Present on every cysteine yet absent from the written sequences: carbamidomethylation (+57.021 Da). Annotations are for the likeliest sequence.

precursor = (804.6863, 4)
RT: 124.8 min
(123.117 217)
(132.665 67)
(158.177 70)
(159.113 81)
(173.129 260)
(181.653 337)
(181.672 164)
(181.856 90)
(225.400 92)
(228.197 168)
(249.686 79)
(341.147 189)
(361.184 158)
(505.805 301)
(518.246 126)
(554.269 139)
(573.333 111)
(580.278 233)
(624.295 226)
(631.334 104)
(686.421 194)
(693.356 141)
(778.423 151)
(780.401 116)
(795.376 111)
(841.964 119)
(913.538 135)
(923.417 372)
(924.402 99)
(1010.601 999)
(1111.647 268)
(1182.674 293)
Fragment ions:
* 361.184 = y3
* 573.333 = y5
* 686.421 = y6
* 913.538 = y9
* 1010.601 = y10
* 505.805 = y10 2+
* 1111.647 = y11
* 1182.674 = y12
* 173.129 = a2
* 341.147 = internal-PGGE
Interpretation: TVPGGEPAALDDLATGAVGDLLATPGAVIIVGER, 60%

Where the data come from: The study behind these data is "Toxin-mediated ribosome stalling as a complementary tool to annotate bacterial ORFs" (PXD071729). Species of origin: Mycobacterium tuberculosis H37Rv. Proteins were subjected to digestion with trypsin. MS instrument: Orbitrap Eclipse.